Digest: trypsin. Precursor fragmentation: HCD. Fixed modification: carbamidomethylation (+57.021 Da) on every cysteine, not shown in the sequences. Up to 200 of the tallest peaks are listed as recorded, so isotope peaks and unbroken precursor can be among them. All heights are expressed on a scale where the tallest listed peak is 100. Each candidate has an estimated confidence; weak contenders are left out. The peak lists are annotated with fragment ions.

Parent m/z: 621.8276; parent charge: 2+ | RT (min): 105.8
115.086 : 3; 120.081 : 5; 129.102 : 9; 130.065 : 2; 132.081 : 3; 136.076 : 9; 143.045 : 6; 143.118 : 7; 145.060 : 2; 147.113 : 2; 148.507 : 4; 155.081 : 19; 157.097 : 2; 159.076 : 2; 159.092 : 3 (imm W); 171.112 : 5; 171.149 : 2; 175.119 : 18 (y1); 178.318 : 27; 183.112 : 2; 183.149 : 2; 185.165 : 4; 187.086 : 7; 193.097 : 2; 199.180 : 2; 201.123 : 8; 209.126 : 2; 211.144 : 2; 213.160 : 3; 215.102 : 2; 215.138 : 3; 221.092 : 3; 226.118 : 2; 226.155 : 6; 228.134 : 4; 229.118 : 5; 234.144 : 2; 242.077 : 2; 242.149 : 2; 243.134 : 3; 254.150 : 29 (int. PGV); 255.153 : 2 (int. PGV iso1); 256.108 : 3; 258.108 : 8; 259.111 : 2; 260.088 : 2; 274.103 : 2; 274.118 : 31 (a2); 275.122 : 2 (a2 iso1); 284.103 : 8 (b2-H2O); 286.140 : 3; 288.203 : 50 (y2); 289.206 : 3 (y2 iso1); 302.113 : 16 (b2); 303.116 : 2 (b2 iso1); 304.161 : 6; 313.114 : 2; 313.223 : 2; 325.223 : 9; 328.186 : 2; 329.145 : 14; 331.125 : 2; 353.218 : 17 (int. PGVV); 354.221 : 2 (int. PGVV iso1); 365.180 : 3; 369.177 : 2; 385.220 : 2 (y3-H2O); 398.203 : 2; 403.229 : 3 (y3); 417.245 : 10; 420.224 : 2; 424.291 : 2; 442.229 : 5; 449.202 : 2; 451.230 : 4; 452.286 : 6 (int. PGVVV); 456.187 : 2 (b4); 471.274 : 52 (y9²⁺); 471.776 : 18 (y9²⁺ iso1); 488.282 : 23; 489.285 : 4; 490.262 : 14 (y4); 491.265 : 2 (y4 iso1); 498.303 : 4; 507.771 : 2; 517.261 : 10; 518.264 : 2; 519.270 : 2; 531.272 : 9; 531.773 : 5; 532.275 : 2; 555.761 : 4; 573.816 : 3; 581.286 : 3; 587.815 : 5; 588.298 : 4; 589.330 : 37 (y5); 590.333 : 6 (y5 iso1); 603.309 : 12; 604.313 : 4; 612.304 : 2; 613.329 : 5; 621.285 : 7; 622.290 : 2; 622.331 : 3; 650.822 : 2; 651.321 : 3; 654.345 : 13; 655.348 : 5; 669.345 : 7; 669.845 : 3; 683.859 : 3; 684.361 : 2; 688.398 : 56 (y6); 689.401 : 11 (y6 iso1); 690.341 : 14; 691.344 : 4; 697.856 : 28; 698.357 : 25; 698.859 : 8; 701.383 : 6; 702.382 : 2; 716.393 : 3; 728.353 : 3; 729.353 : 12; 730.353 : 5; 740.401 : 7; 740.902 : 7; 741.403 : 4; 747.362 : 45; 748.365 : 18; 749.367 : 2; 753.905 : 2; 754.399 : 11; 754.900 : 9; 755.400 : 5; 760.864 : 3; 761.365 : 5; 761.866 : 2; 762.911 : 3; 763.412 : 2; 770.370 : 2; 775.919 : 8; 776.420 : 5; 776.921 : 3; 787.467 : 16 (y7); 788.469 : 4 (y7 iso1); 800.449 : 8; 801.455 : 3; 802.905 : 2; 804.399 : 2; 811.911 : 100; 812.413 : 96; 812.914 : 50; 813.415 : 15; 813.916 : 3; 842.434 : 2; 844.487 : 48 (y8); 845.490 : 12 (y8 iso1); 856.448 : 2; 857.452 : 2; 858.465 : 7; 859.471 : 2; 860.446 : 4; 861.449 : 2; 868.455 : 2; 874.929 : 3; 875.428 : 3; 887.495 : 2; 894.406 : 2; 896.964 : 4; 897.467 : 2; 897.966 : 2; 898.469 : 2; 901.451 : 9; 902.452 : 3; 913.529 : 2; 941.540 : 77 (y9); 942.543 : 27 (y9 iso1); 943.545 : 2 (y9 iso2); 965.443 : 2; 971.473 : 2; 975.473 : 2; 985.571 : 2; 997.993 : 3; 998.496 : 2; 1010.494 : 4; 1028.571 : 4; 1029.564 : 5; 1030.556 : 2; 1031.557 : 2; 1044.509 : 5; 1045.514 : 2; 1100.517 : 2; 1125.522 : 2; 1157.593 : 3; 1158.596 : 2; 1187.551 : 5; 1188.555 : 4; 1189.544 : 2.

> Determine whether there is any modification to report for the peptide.
Nope.

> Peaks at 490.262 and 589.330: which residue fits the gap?
The separation is 99.068, consistent with valine (V) at residue mass 99.068.

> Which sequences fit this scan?
DWPGVVVSDIR - 0.99
Further peaks fit a co-eluting peptide: LLRDDRYEIYGLDIGSDAIER (4+), giving y2 304.161, y3 417.245, y4 488.282, b4 498.303, y5 603.309, b5 613.329, y6 690.341, y7 747.362, y8 860.446, y9 975.473